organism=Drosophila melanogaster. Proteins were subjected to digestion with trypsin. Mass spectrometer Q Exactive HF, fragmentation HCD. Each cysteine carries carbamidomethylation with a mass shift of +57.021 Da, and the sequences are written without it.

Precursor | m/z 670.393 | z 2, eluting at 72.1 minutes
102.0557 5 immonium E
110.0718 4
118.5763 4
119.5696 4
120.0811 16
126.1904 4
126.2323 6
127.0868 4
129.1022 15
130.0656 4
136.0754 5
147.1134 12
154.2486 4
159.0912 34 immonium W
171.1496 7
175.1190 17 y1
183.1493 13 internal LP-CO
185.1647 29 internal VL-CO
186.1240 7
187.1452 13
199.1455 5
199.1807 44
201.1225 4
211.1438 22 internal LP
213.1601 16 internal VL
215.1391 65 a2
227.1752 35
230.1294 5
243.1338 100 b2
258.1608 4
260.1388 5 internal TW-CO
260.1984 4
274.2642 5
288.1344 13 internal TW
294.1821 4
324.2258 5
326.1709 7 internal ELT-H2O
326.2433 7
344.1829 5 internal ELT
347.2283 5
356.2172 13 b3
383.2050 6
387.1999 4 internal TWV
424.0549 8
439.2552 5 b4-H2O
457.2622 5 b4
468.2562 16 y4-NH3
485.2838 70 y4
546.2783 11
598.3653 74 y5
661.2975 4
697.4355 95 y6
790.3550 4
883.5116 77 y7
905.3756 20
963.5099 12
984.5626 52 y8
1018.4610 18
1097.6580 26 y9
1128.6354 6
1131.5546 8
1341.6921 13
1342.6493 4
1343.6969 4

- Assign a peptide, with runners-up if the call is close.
  LELTWVLPNVR [0.99]
Probably mixed in: ILVVIEPLLIDEDHYAR, 3+, precursor 670.04. Ions: b2 227.1752, b3 326.2433, y4 546.2783, y7 905.3756, y8 1018.4610